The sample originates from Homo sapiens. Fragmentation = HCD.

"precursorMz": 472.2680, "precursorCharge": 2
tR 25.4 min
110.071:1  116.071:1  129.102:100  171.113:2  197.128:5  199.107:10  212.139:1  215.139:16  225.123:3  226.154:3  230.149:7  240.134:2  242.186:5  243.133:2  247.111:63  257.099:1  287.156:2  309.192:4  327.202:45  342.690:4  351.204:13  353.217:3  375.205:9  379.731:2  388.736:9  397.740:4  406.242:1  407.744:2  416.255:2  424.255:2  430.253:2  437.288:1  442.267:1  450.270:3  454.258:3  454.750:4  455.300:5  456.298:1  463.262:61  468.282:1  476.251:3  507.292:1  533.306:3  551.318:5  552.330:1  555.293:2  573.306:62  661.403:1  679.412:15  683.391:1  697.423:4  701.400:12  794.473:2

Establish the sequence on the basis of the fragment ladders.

The precursor has m/z 472.2680 and charge 2+, which gives a neutral mass of 942.521 Da.

y series | from C-terminus | start H2O + H+ (19.018):
y2 247.111: +228.093 = maybe D + L/I, or E + V, or M + P, or N + N; order not shown
y3 375.205: +128.094 = K
y4 476.251: +101.046 = T
y5 573.306: +97.055 = P
y6 701.400: +128.094 = K
From the last y ion to the intact peptide (MH+): 242.13 = maybe E + L/I, or K + N; order not shown

b series, read from the N-terminus, starting from a proton (1.007):
b2 243.133: +242.126 = maybe E + L/I, or K + N; order not shown
b4 468.282: +225.149 = maybe K + P; order not shown
b6 697.423: +229.141 = maybe K + T; order not shown
b7 794.473: +97.050 = P
Gap from the last b ion to MH+ - H2O: 131.05 = M

These singly charged ions give only part of the sequence: <gap 242.126>KPTKPM.

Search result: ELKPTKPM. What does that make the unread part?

EL weighs 242.127, for the gap of 242.126.
The peptide's calculated mass is 942.521 Da.

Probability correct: 99%
Peaks accounted for: int PT-28 at 171.113, int PT at 199.107, int TK-18 at 212.139, a2 at 215.139, b2-18 at 225.123, int KP at 226.154, int TK at 230.149, int LK at 242.186, b2 at 243.133, y2 at 247.111, y5^2 at 287.156, int KPT-18 at 309.192, int KPT at 327.202, y6-17^2 at 342.690, y6^2 at 351.204, b3-18 at 353.217, y3 at 375.205, b7-18^2 at 388.736, b7^2 at 397.740, y7^2 at 407.744, int PTKP at 424.255, b4-18 at 450.270, p-18^2 at 463.262, b4 at 468.282, y4 at 476.251, b5-18 at 551.318, y5-18 at 555.293, y5 at 573.306, b6-18 at 679.412, y6-18 at 683.391, b6 at 697.423, y6 at 701.400, b7 at 794.473